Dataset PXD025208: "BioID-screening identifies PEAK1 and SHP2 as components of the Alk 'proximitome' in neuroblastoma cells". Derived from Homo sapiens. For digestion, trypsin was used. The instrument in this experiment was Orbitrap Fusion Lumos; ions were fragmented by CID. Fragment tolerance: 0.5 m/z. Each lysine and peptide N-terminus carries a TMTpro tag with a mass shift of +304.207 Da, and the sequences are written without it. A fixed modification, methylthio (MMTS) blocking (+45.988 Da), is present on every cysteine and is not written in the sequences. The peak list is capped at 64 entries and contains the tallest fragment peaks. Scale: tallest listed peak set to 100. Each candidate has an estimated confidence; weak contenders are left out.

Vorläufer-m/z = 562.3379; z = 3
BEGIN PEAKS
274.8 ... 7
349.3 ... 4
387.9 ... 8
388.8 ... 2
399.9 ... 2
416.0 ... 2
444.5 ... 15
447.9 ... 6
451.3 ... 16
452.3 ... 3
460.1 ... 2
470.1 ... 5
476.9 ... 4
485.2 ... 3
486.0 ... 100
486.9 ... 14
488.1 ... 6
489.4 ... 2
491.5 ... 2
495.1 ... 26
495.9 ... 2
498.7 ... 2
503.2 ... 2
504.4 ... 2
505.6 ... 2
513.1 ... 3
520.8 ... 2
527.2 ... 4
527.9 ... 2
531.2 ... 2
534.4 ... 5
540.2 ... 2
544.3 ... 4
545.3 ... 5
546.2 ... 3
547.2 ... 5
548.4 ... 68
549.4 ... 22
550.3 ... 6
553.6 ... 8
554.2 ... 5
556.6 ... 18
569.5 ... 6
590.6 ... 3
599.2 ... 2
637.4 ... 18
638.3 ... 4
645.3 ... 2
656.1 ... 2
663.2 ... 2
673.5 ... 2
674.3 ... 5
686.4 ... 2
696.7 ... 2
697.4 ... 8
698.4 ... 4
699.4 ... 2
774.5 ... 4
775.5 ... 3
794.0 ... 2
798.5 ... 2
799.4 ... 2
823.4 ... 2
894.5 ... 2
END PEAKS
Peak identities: 451.3 y1 | 548.4 y2 | 697.4 y3 | 774.5 b5 | 387.9 b5++ | 444.5 b6++ | 495.1 b7++ | 486.0 b7-H2O++ | 556.6 parent-H2O+++ | 452.3 y1 isotope | 549.4 y2 isotope | 698.4 y3 isotope
Candidate peptides:
* ILTAALTCPK	99%
Mods: only the fixed ones
Elemental formula: C63[13C]14H135N13[15N]4O19S2
Monoisotopic mass: 1683.9913 Da
Precursor mass error: +0.4 ppm
Explained intensity: 61%
Bond coverage: 5 of 9
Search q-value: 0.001
Source protein: DENN domain-containing protein 4C (DENND4C, Q5VZ89)
Residues: 1079-1088
Taxon: Homo sapiens
Measured neutral mass: 1683.992 Da
Residues the ladder does not order: I1-A5